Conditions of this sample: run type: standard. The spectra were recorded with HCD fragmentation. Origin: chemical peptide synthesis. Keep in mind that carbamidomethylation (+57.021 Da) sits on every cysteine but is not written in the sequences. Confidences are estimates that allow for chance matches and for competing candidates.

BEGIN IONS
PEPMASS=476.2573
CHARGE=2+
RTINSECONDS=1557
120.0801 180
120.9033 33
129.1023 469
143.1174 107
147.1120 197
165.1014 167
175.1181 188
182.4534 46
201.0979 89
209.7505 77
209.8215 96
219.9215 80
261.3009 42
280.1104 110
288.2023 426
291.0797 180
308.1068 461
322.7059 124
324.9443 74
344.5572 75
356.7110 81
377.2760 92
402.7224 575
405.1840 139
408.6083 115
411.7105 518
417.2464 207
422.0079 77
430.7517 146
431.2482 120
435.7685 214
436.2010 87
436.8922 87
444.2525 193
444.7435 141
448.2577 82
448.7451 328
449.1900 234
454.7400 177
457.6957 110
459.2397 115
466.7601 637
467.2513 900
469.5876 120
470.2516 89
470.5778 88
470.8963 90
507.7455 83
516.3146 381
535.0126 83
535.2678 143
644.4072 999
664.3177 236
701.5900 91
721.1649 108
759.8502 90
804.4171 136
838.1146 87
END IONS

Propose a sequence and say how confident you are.
FCKVELR
Est. probability: 0.99

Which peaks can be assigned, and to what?
175.1181: y_1
288.2023: y_2
417.2464: y_3
516.3146: y_4
644.4072: y_5
322.7059: y_5++
402.7224: y_6++
308.1068: b_2
436.2010: b_3
535.2678: b_4
664.3177: b_5
280.1104: a_2
467.2513: precursor-H2O++
120.0801: imm. F

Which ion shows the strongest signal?
Ion y_5 is the peak at m/z 644.4072: the last 5 residues (KVELR), charge 1+.

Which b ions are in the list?
b2, b3, b4 and b5.